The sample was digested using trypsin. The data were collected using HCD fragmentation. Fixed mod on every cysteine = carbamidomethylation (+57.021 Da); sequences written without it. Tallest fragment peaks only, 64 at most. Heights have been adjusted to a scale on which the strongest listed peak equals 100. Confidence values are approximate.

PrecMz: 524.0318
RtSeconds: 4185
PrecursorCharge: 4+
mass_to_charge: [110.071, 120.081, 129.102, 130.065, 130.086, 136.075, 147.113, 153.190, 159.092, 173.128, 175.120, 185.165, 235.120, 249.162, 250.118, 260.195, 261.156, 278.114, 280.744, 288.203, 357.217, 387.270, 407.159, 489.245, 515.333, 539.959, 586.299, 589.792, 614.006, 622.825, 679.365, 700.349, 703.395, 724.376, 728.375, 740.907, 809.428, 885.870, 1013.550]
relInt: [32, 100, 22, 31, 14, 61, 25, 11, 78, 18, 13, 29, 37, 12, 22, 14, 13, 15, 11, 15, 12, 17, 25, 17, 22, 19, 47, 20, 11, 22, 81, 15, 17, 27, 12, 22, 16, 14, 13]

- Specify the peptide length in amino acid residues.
  17 residues long.

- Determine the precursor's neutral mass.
  Take the m/z, subtract 1.00728, multiply what remains by 4, and you get 2092.098 Da.

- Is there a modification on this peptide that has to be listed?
  No reportable modification.

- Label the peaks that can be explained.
  175.120: y1 +R | 288.203: y2 +L | 387.270: y3 +V | 515.333: y4 +Q | 703.395: y6 +GM | 740.907: y12 2+ | 809.428: y13 2+ +H | 539.959: y13 3+ | 589.792: b9 2+ | 724.376: b12 2+ +VLG | 1013.550: y9-NH3 | 110.071: H immonium | 120.081: F immonium

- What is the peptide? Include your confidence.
    FQTVHFFRDVLGMQVLR, secure, 99%

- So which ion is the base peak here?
  m/z 120.081, ion F immonium, the immonium ion of phenylalanine.